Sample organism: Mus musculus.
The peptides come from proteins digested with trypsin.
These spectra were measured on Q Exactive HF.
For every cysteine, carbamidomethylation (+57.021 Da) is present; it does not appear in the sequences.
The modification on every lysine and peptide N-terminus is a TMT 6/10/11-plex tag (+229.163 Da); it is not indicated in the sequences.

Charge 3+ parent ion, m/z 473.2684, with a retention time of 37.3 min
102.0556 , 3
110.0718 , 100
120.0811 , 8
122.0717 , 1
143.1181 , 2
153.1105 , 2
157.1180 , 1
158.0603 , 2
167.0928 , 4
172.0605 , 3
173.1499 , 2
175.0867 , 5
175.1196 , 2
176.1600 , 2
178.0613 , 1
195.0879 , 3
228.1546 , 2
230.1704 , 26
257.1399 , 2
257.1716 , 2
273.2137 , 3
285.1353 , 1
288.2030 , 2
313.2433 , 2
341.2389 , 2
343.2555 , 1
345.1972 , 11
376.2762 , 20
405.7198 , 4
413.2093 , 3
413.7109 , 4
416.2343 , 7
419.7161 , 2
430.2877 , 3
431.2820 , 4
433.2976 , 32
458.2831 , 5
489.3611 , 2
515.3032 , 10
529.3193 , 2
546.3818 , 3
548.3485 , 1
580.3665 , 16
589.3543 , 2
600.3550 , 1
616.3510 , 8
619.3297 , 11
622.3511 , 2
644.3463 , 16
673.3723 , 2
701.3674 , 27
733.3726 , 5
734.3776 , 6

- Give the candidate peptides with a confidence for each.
  DLGEGHFGK, 99%

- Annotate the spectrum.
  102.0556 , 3 [immonium E]
110.0718 , 100 [immonium H]
120.0811 , 8 [immonium F]
122.0717 , 1 [unassigned]
143.1181 , 2 [unassigned]
153.1105 , 2 [unassigned]
157.1180 , 1 [unassigned]
158.0603 , 2 [unassigned]
167.0928 , 4 [GH-CO internal]
172.0605 , 3 [unassigned]
173.1499 , 2 [unassigned]
175.0867 , 5 [unassigned]
175.1196 , 2 [unassigned]
176.1600 , 2 [unassigned]
178.0613 , 1 [unassigned]
195.0879 , 3 [GH internal]
228.1546 , 2 [unassigned]
230.1704 , 26 [cleaved tag]
257.1399 , 2 [HF-CO internal]
257.1716 , 2 [unassigned]
273.2137 , 3 [unassigned]
285.1353 , 1 [HF internal]
288.2030 , 2 [unassigned]
313.2433 , 2 [unassigned]
341.2389 , 2 [unassigned]
343.2555 , 1 [unassigned]
345.1972 , 11 [b1]
376.2762 , 20 [y1]
405.7198 , 4 [unassigned]
413.2093 , 3 [unassigned]
413.7109 , 4 [unassigned]
416.2343 , 7 [unassigned]
419.7161 , 2 [b6++]
430.2877 , 3 [a2]
431.2820 , 4 [unassigned]
433.2976 , 32 [y2]
458.2831 , 5 [b2]
489.3611 , 2 [unassigned]
515.3032 , 10 [b3]
529.3193 , 2 [unassigned]
546.3818 , 3 [unassigned]
548.3485 , 1 [unassigned]
580.3665 , 16 [y3]
589.3543 , 2 [unassigned]
600.3550 , 1 [unassigned]
616.3510 , 8 [a4]
619.3297 , 11 [unassigned]
622.3511 , 2 [unassigned]
644.3463 , 16 [b4]
673.3723 , 2 [a5]
701.3674 , 27 [b5]
733.3726 , 5 [unassigned]
734.3776 , 6 [unassigned]

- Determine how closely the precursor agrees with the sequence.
  The calculated m/z equals 473.2662; accordingly, the error equals +4.7 ppm.

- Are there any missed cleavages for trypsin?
  Zero.

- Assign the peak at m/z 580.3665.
  The peak at m/z 580.3665 belongs to y3, i.e. the last 3 residues (FGK), charge 1+.